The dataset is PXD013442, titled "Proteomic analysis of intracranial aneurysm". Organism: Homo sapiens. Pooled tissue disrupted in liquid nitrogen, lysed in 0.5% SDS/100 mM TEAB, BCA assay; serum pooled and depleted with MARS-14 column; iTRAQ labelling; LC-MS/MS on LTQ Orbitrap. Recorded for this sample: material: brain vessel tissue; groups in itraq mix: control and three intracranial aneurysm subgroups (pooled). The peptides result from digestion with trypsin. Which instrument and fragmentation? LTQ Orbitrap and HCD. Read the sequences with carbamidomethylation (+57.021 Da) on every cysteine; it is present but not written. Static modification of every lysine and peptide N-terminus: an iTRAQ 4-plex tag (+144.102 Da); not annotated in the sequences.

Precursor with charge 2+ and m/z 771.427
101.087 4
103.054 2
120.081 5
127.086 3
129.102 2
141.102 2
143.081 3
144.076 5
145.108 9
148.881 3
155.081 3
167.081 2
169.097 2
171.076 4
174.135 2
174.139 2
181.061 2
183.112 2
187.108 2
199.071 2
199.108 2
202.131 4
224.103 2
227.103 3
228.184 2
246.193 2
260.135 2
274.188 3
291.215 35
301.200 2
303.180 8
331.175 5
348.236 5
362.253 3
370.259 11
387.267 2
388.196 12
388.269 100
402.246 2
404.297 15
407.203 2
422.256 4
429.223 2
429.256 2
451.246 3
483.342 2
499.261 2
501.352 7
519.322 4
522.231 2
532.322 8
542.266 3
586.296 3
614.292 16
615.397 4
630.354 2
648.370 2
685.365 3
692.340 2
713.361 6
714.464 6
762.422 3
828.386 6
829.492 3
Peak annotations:
- 127.09: internal GP-CO
- 145.11: whole tag
- 155.08: internal GP
- 174.14: a1
- 199.11: internal PE-CO
- 202.13: b1
- 227.10: internal PE
- 274.19: y1-NH3
- 291.22: y1
- 303.18: a2
- 331.18: b2
- 370.26: y2-H2O
- 388.20: b3
- 388.27: y2
- 483.34: y3-H2O
- 501.35: y3
- 586.30: a5
- 614.29: b5
- 615.40: y4
- 685.37: a6
- 713.36: b6
- 714.46: y5
- 762.42: p-H2O^2
- 828.39: b7
- 829.49: y6
Putative peptide: GEGPEVDVNLPK
Match confidence: firm
PTMs: only the fixed ones | Calculated monoisotopic mass: 1540.8341 Da | Matched intensity: 69% | Bond coverage: 10 of 11 | Neutral mass: 1540.839 Da